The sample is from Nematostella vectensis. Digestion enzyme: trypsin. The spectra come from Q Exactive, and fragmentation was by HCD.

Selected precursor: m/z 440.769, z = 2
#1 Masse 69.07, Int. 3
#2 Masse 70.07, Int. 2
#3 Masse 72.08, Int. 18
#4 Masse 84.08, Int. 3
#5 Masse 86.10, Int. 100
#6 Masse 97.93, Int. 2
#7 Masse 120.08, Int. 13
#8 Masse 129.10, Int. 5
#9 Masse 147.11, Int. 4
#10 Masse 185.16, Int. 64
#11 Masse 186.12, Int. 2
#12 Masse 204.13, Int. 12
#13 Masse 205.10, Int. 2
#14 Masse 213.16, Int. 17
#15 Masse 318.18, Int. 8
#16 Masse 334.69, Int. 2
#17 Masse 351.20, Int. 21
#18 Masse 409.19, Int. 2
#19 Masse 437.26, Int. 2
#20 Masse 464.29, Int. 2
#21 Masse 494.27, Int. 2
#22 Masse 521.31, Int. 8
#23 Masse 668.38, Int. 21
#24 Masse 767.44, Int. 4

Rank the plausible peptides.
IVFGIFGK (99%)

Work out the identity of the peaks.
| m/z | ion |
|---|---|
| 72.08 | imm V |
| 84.08 | imm K-NH3 |
| 86.10 | imm L/I |
| 120.08 | imm F |
| 129.10 | y1-H2O |
| 147.11 | y1 |
| 185.16 | a2 |
| 186.12 | y2-H2O |
| 204.13 | y2 |
| 205.10 | int FG |
| 213.16 | b2 |
| 318.18 | int FGI |
| 334.69 | y6++ |
| 351.20 | y3 |
| 464.29 | y4 |
| 521.31 | y5 |
| 668.38 | y6 |
| 767.44 | y7 |

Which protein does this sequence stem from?
Peptidyl-prolyl cis-trans isomerase (NEMVEDRAFT_v1g215109, A7SNV4), residues 52 to 59.

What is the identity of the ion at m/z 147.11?
Assignment for m/z 147.11: y1, i.e. the last residue (K), charge 1+.

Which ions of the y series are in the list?
y1, y2, y3, y4, y5, y6 and y7.

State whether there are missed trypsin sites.
Missed cleavages: none.